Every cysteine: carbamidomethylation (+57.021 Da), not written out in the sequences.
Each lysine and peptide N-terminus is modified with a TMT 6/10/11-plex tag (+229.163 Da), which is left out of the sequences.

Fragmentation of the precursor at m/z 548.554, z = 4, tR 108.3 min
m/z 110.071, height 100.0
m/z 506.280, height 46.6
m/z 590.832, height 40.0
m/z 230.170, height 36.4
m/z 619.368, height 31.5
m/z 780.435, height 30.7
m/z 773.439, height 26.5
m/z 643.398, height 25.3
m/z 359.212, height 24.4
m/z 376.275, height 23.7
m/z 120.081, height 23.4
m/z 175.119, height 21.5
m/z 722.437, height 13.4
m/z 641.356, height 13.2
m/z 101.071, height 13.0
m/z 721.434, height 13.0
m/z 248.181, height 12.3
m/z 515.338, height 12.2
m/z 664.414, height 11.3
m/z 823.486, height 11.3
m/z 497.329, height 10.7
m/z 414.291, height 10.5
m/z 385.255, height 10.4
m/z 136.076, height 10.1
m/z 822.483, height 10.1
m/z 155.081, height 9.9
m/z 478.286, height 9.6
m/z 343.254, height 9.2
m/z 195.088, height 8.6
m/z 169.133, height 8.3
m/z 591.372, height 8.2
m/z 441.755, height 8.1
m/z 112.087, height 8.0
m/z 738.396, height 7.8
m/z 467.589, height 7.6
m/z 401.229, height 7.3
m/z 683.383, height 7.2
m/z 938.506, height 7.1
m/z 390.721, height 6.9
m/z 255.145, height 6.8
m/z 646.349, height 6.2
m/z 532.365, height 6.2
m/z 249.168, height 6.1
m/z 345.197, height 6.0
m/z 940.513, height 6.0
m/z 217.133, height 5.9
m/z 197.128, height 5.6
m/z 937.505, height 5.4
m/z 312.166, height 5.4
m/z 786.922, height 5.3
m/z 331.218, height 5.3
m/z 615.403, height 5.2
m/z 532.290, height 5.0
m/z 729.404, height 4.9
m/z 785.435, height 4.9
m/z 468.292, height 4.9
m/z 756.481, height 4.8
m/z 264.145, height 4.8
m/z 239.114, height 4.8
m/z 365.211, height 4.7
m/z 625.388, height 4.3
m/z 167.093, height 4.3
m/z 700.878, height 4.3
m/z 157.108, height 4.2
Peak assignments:
| m/z | ion |
|---|---|
| 175.119 | y(1) |
| 683.383 | y(7) |
| 780.435 | y(8) |
| 390.721 | y(8)^2 |
| 590.832 | y(11)^2 |
| 641.356 | y(12)^2 |
| 738.396 | y(14)^2 |
| 786.922 | y(15)^2 |
| 359.212 | b(1) |
| 506.280 | b(2) |
| 619.368 | b(3) |
| 773.439 | b(5) |
| 157.108 | y(1)-H2O |
| 255.145 | y(2)-NH3 |
| 312.166 | y(3)-NH3 |
| 700.878 | y(13)-H2O^2 |
| 331.218 | a(1) |
| 478.286 | a(2) |
| 591.372 | a(3) |
| 155.081 | PG internal |
| 167.093 | GH-CO internal |
| 195.088 | GH internal |
| 239.114 | HT internal |
| 401.229 | PFR internal |
| 110.071 | Imm-H |
| 112.087 | Imm-R-NH3 |
| 120.081 | Imm-F |
| 230.170 | tag ion |
Potential peptides: {"EFLPGHTPFRPPGSLGPR": "confident"}
Share of listed intensity explained: 61%
Cleavages seen: 10 of 17
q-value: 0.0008
From protein: Transport and Golgi organization protein 1 homolog (Mia3, Q8BI84)
Residues: 1856-1873
Species: Mus musculus
Precursor neutral mass: 2190.187 Da
Order not fixed by the main ion series: P8-R10, P12-P17

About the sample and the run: The analysed material came from Mus musculus. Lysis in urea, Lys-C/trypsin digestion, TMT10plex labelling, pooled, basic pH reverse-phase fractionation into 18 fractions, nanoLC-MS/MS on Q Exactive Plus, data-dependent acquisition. Proteins were subjected to digestion with trypsin. Fragmentation type: HCD.